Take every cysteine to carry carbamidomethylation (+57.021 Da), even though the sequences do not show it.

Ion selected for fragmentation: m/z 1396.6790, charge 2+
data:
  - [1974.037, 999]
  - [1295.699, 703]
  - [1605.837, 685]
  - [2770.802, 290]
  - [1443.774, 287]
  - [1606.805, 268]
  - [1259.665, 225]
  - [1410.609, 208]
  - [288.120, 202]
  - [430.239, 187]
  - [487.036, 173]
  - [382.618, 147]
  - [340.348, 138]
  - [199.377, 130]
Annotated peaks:
430.239: y4+
1295.699: y12+
1605.837: y14+ +YF
1974.037: y18+
288.120: b3+ +SEA
Proposed peptide: SEASEWEPTAVYFPLVLDDVNPSAR (prob. 60%); else other (prob. 40%)
Measured neutral mass: 2791.343 Da

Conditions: The specimen is from Mus musculus. The sample: strain: CT26; tumor type: colorectal cancer; extract: membrane-enriched fraction. The peptides come from proteins digested with trypsin. Fragmentation: HCD; instrument: Q Exactive.